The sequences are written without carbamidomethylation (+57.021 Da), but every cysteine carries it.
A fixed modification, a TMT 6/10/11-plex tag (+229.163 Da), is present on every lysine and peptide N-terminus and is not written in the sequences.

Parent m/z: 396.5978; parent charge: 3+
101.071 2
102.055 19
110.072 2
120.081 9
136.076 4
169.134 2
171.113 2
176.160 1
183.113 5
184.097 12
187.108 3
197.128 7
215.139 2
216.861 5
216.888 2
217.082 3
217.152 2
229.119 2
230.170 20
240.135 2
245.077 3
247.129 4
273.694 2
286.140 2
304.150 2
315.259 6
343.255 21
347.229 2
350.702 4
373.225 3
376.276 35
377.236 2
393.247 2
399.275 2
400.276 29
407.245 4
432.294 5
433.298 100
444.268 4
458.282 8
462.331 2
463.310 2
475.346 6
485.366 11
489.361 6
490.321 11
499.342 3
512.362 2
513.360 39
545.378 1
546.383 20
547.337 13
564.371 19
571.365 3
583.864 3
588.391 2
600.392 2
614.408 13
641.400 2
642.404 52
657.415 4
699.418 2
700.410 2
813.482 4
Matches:
1. LGLELGK (0.80)
2. LGIEIGK (0.10)
Identified fragments (top candidate):
  102.055 Imm-E
  171.113 internal GL
  217.152 y(2)^2
  230.170 cleaved tag
  273.694 y(3)^2
  315.259 a(1)
  343.255 b(1)
  376.276 y(1)
  400.276 b(2)
  433.298 y(2)
  485.366 a(3)
  513.360 b(3)
  546.383 y(3)
  614.408 a(4)
  642.404 b(4)
  657.415 y(4)-H2O

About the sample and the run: Sample organism: Rattus norvegicus. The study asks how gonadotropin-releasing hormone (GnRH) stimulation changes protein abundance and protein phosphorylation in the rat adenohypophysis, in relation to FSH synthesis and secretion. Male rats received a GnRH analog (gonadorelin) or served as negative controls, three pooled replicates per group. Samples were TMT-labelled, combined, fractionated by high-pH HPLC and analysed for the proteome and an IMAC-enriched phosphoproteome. Sample details: material: adenohypophysis; multiplexed conditions: negative control and GnRH (gonadorelin) treated. Cleavage enzyme: trypsin. Recorded with HCD fragmentation (instrument: Q Exactive HF).